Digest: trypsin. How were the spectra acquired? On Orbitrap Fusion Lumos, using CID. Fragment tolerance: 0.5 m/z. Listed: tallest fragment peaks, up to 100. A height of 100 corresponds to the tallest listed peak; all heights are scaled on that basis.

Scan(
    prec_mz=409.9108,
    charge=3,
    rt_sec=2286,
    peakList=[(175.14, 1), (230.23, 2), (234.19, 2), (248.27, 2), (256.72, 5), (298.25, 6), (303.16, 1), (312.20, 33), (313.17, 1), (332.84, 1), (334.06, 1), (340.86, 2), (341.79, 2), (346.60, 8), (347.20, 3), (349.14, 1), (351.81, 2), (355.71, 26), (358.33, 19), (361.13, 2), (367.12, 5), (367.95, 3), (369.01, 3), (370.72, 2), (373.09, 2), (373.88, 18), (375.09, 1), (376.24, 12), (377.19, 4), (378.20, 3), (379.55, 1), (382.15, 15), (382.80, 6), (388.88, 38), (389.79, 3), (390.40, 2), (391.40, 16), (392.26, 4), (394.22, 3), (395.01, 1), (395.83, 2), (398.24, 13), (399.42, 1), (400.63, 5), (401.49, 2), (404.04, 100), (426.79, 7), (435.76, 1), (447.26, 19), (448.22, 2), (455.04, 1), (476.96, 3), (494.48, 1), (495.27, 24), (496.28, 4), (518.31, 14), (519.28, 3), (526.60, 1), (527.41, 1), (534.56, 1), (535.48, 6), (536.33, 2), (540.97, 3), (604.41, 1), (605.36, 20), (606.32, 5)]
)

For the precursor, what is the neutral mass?
A neutral mass of 1226.711 Da follows from (m/z − 1.00728) × 3.

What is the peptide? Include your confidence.
[TMT6plex]-QHQSAAK[TMT6plex] (0.99)

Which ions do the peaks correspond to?
ion	m/z
b3++	312.20
b4-H2O++	346.60
b4++	355.71
y1	376.24
y1 isotope	377.19
b5-H2O++	382.15
b5++	391.40
prec-H2O+++	404.04
y2	447.26
y2 isotope	448.22
b2	495.27
b2 isotope	496.28
y3	518.31
y3 isotope	519.28
y4	605.36